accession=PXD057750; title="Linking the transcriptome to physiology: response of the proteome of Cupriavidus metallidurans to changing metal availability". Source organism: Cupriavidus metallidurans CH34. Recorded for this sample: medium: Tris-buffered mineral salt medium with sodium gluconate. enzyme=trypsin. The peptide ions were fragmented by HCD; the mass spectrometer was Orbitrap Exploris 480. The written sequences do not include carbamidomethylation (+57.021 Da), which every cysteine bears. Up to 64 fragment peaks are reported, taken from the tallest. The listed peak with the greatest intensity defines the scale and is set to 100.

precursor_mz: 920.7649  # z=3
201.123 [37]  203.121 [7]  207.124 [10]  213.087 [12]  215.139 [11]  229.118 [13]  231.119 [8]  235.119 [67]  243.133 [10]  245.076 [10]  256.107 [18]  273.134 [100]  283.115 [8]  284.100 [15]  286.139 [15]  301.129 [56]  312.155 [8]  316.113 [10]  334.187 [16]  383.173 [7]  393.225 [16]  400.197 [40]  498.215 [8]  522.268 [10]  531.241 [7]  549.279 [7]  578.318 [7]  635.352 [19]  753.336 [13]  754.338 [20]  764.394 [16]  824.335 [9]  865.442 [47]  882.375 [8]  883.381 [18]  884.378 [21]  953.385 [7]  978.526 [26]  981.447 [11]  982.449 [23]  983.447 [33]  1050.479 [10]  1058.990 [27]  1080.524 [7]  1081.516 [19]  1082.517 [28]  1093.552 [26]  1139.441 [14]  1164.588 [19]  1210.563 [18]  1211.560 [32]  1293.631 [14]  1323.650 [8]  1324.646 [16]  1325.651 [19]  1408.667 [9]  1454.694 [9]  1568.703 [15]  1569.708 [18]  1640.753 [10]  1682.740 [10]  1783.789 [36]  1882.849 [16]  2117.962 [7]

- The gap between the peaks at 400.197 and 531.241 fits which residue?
  Here the gap is 131.044, a match for methionine (M) with its residue mass of 131.040.

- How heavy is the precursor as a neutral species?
  Multiplying (m/z − 1.00728) by 3 gives a neutral mass of 2759.273 Da.

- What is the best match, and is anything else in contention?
  NWVMIPHVTNCDEADITELEAFR
P(correct): 99%

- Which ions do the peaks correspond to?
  {"273.134": "a2", "235.119": "internal PH", "301.129": "b2", "865.442": "y7", "400.197": "b3", "201.123": "internal VT", "1783.789": "y15", "1058.990": "y18++", "978.526": "y8", "1093.552": "y9", "635.352": "y5", "1164.588": "y10", "1569.708": "y13 isotope", "393.225": "y3", "764.394": "y6", "1882.849": "y16", "334.187": "internal PHV", "284.100": "b2-NH3", "1568.703": "y13", "1293.631": "y11", "229.118": "internal DI", "215.139": "internal IT", "522.268": "y4", "316.113": "internal DEA", "1050.479": "y18-NH3++", "207.124": "internal PH-CO", "1682.740": "y14", "245.076": "internal DE", "243.133": "internal EL", "1408.667": "y12", "549.279": "internal PHVTN", "383.173": "b3-NH3", "531.241": "b4"}

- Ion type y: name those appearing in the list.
  y3, y4, y5, y6, y7, y8, y9, y10, y11, y12, y13, y14, y15, y16 and y18.

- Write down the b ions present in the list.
  b2, b3 and b4.

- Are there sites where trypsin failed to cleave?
  It has none.

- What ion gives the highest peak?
  What appears at m/z 273.134 is a2, namely the first 2 residues (NW), charge 1+, minus CO.